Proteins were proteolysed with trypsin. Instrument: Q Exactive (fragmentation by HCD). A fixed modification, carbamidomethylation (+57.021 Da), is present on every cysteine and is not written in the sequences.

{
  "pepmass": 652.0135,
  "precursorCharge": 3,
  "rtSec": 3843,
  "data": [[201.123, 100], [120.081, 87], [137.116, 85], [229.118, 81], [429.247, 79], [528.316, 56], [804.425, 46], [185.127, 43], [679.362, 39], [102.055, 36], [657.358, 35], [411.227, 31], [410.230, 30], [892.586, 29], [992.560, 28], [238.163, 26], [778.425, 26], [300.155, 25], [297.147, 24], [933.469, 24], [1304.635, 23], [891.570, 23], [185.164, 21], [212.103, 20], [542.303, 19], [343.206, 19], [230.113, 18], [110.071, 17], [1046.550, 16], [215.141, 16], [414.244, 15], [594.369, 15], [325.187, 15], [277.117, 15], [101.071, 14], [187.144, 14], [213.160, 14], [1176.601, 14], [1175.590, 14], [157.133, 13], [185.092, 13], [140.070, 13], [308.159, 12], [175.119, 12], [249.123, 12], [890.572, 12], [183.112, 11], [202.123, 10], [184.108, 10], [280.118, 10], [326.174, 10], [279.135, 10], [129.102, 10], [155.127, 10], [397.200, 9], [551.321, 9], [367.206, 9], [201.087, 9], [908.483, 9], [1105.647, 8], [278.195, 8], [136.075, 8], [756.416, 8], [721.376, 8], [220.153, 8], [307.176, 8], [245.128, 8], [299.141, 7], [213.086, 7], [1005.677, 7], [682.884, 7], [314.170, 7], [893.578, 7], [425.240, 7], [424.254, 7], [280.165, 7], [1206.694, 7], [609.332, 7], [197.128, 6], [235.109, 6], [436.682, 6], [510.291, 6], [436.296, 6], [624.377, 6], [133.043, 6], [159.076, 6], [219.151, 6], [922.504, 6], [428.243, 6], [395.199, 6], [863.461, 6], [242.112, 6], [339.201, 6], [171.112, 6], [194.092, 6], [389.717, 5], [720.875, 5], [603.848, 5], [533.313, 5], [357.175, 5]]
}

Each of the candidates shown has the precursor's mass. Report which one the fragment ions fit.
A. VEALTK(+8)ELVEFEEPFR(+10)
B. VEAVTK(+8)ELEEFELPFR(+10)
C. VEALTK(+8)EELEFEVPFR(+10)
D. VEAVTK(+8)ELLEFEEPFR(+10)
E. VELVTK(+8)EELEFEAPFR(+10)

It is C, VEALTK(+8)EELEFEVPFR(+10). Matches among the b and y ions: 8 for A, 6 for B, 14 for C, 6 for D and 4 for E.

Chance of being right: 0.99
Ions assigned: 102.055: immonium E; 120.081: immonium F; 185.127: y1; 201.123: a2; 229.118: b2; 300.155: b3; 314.170: int(EAL); 367.206: int(TK(+8)E); 395.199: int(K(+8)EE); 429.247: y3; 528.316: y4; 657.358: y5; 720.875: y11++; 721.376: y11++ M+1; 804.425: y6; 863.461: y14++; 908.483: b8; 933.469: y7; 1046.550: y8; 1175.590: y9; 1176.601: y9 M+1; 1304.635: y10